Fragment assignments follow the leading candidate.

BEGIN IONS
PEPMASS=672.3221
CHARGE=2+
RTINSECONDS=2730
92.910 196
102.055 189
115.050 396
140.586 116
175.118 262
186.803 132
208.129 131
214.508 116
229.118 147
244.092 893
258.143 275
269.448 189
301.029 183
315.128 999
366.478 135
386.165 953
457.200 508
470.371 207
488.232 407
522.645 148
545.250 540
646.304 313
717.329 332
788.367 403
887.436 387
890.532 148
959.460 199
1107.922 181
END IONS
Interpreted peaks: 102.055 immonium E; 115.050 b1; 244.092 b2; 258.143 y2-H2O; 315.128 b3; 386.165 b4; 457.200 b5; 488.232 y4; 545.250 y5; 646.304 y6; 717.329 y7; 788.367 y8; 887.436 y9
Proposed sequence: [Carbamyl]-AEAAAVAATGPDEK
Reliability: 90%
Alternatives: none close
PTMs: carbamylation on the N-terminus; Formula: C55H90N16O23; Calculated monoisotopic mass: 1342.6365 Da; Backbone bonds with an ion: 10 of 13; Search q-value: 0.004; Source protein: YokE-like PH domain-containing protein (NITMOv2_0928, A0A0K2G9U2); Protein's organism: Nitrospira moscoviensis; Observed mass: 1342.630 Da; Stretches of unproven order: P11-K14

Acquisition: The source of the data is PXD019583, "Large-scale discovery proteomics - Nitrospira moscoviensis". In terms of species, the sample is from Nitrospira moscoviensis. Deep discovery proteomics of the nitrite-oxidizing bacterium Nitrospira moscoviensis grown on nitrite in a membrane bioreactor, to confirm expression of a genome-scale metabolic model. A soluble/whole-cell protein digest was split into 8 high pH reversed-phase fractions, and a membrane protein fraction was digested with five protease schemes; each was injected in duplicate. Sample details: run type: fraction series; strain: M-1; genome: NZ_CP011801.1; material: cells; medium: NOB mineral salts medium with nitrite; setting: membrane bioreactor, steady state; extract: soluble protein fraction, high pH reversed-phase fractionated; fraction: high pH fraction 1. The protease used was trypsin. The mass spectrometer used for acquisition was Q Exactive.